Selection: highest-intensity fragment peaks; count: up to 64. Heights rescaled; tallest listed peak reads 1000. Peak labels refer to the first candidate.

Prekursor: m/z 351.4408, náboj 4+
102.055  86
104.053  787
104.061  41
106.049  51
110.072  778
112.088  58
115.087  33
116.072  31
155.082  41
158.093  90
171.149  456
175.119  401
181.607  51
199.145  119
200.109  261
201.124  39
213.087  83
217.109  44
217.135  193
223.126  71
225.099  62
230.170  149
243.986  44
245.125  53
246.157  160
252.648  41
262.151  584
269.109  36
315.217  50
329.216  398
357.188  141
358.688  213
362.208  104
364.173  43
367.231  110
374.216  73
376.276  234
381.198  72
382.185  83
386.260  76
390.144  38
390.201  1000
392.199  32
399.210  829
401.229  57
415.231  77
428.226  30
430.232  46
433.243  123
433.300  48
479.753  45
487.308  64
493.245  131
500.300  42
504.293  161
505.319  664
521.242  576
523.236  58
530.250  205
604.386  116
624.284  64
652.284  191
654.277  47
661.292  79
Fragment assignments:
- 102.055: imm. E
- 110.072: imm. H
- 112.088: imm. R-NH3
- 158.093: y1-NH3
- 175.119: y1
- 230.170: intact tag
- 246.157: y2
- 252.648: b2++
- 357.188: y3-NH3
- 358.688: b4++
- 367.231: b1
- 374.216: y3
- 415.231: b5++
- 428.226: y4-NH3
- 479.753: b6++
- 504.293: b2
What it could be:
#1 (tmt)-HHPDLEAQAR (confidence 99%)
Calculated monoisotopic mass: 1401.7316 Da
Matched intensity: 23%
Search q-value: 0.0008
From protein: Neurosecretory protein VGF (Vgf, P20156)
Residues: 577-586
Observed mass: 1401.734 Da

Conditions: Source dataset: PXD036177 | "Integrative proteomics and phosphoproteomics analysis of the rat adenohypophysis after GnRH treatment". Derived from Rattus norvegicus. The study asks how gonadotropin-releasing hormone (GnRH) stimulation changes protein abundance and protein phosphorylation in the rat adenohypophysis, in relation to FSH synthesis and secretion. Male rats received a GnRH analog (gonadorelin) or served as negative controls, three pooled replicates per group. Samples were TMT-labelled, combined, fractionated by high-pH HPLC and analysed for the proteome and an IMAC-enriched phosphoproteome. Recorded for this sample: material: adenohypophysis; multiplexed conditions: negative control and GnRH (gonadorelin) treated. The proteins had been digested by trypsin. Instrument = Q Exactive HF; fragmentation = HCD.